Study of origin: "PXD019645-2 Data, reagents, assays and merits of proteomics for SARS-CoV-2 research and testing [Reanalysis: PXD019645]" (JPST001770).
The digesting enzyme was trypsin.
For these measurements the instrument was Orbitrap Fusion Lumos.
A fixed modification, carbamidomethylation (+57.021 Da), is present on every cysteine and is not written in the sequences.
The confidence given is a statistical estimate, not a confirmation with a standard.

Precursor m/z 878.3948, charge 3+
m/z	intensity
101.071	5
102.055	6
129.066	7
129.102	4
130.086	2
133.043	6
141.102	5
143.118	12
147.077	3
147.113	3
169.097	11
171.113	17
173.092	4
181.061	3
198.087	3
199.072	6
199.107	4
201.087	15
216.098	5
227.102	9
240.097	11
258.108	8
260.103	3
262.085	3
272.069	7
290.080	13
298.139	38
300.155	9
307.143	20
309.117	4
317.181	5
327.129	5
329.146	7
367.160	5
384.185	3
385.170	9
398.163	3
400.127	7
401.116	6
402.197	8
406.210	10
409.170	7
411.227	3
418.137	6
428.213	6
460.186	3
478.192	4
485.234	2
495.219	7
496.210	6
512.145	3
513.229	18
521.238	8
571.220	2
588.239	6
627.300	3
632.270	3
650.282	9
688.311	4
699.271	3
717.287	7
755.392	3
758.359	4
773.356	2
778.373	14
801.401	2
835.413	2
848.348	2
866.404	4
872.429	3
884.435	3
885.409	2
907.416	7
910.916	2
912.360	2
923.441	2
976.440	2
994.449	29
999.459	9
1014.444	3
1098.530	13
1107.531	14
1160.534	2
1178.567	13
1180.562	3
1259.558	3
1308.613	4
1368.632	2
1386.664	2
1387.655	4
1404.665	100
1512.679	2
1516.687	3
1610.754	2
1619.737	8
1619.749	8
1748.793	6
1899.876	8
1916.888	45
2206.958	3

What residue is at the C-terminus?
Lysine, K.

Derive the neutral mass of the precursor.
2632.163 Da, where the mass equals 3 times (m/z − 1.00728).

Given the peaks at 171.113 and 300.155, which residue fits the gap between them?
Delta = 129.042; match: glutamate (E) (residue mass 129.043).

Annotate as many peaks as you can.
y1 +K: 147.113
y2 +C: 307.143
y3 +V: 406.210
y4 +D: 521.238
y5 +E: 650.282
y6 +K: 778.373
y7 +E: 907.416
y8 +S: 994.449
y9 +L: 1107.531
y10 +A: 1178.567
y12 +PE: 1404.665
y14 +SQ: 1619.749
y15 +E: 1748.793
y17 +PA: 1916.888
b2 +VA: 171.113
b3 +E: 300.155
b4 +Q: 428.213
b5 +C: 588.239
b6 +E: 717.287
y1-18: 129.102
y1-17: 130.086
y5-18: 632.270
y8-18: 976.440
y12-18: 1386.664
y13-17^2: 758.359
y17-17: 1899.876
b5-17: 571.220
b6-18: 699.271
a2: 143.118
internal-PA-28: 141.102
internal-PA: 169.097
internal-AE-28: 173.092
internal-SQ-18: 198.087
internal-EP-28: 199.107
internal-AE: 201.087
internal-SQ: 216.098
internal-EP: 227.102
internal-EQ-18: 240.097
internal-EQ: 258.108
internal-CE-28: 262.085
internal-CE-18: 272.069
internal-CE: 290.080
internal-EPA: 298.139
internal-AEQ: 329.146
internal-PAES: 385.170
internal-EQC-18: 400.127
internal-EQC: 418.137
internal-PAESQ: 513.229
internal-PEALSE: 627.300
Imm-Q: 101.071
Imm-E: 102.055
Imm-C(cam): 133.043

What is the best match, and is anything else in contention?
VAEQCEPAESQPEALSEKEDVCK (near certain)

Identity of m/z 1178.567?
m/z 1178.567 is labelled y10, which refers to the last 10 residues (ALSEKEDVCK), charge 1+.

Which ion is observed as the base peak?
The peak at m/z 1404.665 is the ion y12, which here means the last 12 residues (PEALSEKEDVCK), charge 1+.

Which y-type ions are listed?
y1, y2, y3, y4, y5, y6, y7, y8, y9, y10, y12, y14, y15 and y17.

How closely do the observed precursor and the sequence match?
Compared with the calculated m/z (878.3950), the error amounts to -0.3 ppm.